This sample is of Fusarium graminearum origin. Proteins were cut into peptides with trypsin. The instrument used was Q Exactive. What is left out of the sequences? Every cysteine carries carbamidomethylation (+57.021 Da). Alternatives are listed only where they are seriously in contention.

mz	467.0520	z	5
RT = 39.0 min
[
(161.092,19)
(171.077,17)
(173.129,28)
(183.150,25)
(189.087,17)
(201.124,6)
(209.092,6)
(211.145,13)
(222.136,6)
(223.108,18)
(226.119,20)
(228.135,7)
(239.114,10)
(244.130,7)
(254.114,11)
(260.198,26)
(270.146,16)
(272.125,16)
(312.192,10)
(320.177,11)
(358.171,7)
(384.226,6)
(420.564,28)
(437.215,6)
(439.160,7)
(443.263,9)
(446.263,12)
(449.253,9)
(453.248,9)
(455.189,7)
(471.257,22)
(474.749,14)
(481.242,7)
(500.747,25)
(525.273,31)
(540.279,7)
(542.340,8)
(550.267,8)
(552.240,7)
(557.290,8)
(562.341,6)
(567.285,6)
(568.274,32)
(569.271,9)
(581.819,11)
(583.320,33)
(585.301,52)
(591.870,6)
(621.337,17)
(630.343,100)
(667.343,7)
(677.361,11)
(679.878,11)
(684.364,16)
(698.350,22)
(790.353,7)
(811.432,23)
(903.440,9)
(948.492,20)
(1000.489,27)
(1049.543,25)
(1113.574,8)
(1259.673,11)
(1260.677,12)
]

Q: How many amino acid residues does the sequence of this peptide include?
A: The peptide is 22 residues long.

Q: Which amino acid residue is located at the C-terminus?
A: Lysine (K)

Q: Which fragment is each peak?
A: 260.20 (y2), 446.26 (y4), 583.32 (y5), 698.35 (y6), 811.43 (y7), 948.49 (y8), 474.75 (y8^2), 1049.54 (y9), 525.27 (y9^2), 581.82 (y10^2), 1259.67 (y11), 630.34 (y11^2), 420.56 (y11^3), 679.88 (y12^2), 244.13 (b2), 358.17 (b4), 471.26 (b5), 585.30 (b6), 684.36 (b7), 621.34 (y11-H2O^2), 226.12 (b2-H2O), 171.08 (b4-NH3^2), 453.25 (b5-H2O), 567.29 (b6-H2O), 568.27 (b6-NH3), 667.34 (b7-NH3), 443.26 (a5), 161.09 (internal TS-CO), 173.13 (internal VT-CO), 183.15 (internal PL-CO), 189.09 (internal TS), 201.12 (internal VT), 211.15 (internal PL), 228.14 (internal LN), 239.11 (internal TH), 312.19 (internal PLT), 384.23 (internal GLNV), 437.22 (internal HGEI), 439.16 (internal DHGE), 449.25 (internal PLTH), 677.36 (internal PLTHID), 1260.68 (y11+i)

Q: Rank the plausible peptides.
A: DKGGLNVTSTVPLTHIDHGEIK
Match confidence: firm

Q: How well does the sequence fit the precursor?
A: The calculated m/z comes out at 467.0519, for an error of +0.3 ppm.

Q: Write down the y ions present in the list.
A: y2, y4, y5, y6, y7, y8, y9, y10, y11 and y12.

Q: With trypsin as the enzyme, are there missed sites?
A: Yes: after K2 (1 in all).